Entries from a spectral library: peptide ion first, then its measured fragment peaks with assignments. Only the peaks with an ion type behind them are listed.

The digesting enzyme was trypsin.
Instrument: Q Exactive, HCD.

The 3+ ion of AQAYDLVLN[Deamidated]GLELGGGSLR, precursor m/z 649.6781
171.1125,67 int(GL)
175.1187,130 y1
183.0764,67 b2-NH3
200.1028,152 b2
201.1231,71 int(SL)
215.1389,153 int(LE-CO)
225.1226,52 int(LE-H2O)
229.1176,67 int(DL)
243.1336,115 int(LE)
258.1446,63 int(GSL)
271.1400,89 b3
286.1396,74 int(LN[Deamidated]G)
288.2028,61 y2
350.1342,77 int(AYD)
415.1822,67 int(N[Deamidated]GLE)
432.2558,59 y4
463.2159,63 int(AYDL)
489.2785,245 y5
546.2994,999 y6
593.8263,72 y12²⁺
659.3829,481 y7
662.3126,119 b6
761.3832,181 b7
788.4249,323 y8
901.5131,62 y9
958.5336,71 y10
1046.5161,68 b10
1073.5575,288 y11
1186.6447,116 y12
ID confidence: 99%